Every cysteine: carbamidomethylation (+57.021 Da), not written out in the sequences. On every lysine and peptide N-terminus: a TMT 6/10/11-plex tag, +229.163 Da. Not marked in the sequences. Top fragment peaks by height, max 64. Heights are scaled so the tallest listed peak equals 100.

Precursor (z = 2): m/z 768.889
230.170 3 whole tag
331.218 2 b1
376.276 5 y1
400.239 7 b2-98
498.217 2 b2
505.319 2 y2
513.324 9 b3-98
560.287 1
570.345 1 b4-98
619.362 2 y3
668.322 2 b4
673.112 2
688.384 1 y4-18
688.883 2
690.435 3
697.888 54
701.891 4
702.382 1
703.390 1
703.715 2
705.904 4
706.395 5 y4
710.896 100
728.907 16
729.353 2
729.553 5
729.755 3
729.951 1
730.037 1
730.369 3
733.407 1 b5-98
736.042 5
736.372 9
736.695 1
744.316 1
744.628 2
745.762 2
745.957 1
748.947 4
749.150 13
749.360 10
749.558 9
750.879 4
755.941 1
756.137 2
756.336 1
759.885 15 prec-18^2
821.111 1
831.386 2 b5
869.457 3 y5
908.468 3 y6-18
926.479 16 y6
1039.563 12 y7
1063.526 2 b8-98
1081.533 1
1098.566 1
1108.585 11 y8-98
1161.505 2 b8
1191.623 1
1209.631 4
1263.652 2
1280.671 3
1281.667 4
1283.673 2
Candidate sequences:
  TS[Phospho]IGYSNEK | near certain, 99%
Calculated mass: 1535.7638 Da
Intensity explained: 27%
Protein match: Prolyl 4-hydroxylase subunit alpha, putative (PF3D7_0829400, C0H4Z0)
Species: Plasmodium falciparum
Neutral mass: 1535.763 Da
Residues the ladder does not order: none

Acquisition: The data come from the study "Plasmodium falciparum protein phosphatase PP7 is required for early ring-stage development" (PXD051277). Species sampled: Plasmodium falciparum 3D7. The sample: strain: 3D7 DiCre PP7-HA:loxP; material: schizonts (saponin-lysed parasite pellet); medium: RPMI 1640 with Albumax II in human erythrocytes; extract: SMOAC phosphopeptide enrichment, basic reversed-phase fractionation; tmt channels: vehicle (DMSO) vs rapamycin-induced PP7 disruption, 5 each; fraction: fraction 4. For digestion, trypsin was used. The spectra come from Orbitrap Eclipse, and fragmentation was by CID.